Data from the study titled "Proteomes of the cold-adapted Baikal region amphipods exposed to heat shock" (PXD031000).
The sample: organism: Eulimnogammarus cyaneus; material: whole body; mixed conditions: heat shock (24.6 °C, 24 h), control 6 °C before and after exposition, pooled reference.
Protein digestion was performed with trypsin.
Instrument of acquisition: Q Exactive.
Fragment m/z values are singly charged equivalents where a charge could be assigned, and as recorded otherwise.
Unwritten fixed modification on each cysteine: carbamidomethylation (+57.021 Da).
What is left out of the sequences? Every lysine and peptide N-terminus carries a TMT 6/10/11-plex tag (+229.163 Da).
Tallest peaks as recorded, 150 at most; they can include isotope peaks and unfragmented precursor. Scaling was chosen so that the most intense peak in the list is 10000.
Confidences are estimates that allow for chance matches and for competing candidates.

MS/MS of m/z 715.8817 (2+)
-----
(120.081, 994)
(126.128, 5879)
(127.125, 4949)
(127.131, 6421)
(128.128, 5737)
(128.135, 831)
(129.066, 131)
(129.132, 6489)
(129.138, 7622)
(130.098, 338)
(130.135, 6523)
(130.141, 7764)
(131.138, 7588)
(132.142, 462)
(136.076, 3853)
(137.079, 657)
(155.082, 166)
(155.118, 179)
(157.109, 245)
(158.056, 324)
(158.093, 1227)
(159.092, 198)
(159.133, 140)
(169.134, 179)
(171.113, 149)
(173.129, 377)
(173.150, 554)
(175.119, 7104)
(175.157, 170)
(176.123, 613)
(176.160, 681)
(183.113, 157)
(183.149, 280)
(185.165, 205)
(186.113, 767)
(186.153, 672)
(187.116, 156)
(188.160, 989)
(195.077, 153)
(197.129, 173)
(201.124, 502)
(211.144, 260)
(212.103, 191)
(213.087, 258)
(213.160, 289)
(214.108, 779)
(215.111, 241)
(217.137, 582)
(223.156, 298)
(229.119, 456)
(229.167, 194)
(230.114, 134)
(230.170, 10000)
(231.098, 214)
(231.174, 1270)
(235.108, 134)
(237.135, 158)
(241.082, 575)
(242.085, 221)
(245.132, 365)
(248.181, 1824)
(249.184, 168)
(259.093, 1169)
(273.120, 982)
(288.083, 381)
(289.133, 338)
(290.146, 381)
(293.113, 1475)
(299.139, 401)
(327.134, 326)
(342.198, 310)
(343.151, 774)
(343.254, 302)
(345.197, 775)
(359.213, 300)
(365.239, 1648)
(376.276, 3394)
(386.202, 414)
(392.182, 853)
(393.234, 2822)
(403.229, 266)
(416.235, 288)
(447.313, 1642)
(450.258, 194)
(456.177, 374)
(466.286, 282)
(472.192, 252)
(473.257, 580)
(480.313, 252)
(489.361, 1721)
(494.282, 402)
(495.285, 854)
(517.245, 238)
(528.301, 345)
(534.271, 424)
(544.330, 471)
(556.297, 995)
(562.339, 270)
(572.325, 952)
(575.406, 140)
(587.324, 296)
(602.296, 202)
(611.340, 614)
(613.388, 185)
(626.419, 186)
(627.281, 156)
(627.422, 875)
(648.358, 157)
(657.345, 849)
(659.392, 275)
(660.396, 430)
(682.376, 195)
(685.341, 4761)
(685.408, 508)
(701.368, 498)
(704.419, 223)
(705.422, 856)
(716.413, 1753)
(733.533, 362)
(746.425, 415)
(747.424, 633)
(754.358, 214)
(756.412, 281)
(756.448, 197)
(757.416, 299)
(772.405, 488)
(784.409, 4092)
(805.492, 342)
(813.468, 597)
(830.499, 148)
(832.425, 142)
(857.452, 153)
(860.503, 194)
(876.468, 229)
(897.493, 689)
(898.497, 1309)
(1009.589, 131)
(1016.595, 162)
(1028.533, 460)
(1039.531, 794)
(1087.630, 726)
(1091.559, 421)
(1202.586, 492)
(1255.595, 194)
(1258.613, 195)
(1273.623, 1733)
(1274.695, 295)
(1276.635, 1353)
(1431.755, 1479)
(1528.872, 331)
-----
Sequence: YYEVIMIDR (prob. 99%)
Chemical formula: C63[13C]4H104N13[15N]O18S
Monoisotopic mass: 1429.7478 Da
Share of listed intensity explained: 66%
Bonds covered: 8 of 8
Precursor neutral mass: 1429.749 Da
Order not fixed by the main ion series: none
Explained peaks: 126.128 [reporter], 127.125 [reporter], 127.131 [reporter], 128.128 [reporter], 128.135 [reporter], 129.132 [reporter], 129.138 [reporter], 130.135 [reporter], 130.141 [reporter], 131.138 [reporter], 132.142 [reporter M+1], 136.076 [immonium Y], 137.079 [immonium Y M+1], 157.109 [y1-H2O], 158.093 [y1-NH3], 175.119 [y1], 176.123 [y1 M+1], 230.170 [cleaved tag], 231.174 [cleaved tag M+1], 273.120 [y2-NH3], 290.146 [y2], 365.239 [a1], 386.202 [y3-NH3], 392.182 [int(YEV)], 393.234 [b1], 403.229 [y3], 517.245 [y4-NH3], 528.301 [a2], 534.271 [y4], 556.297 [b2], 657.345 [a3], 685.341 [b3], 746.425 [y6], 756.412 [a4], 784.409 [b4], 857.452 [y7-H2O], 897.493 [b5], 1028.533 [b6]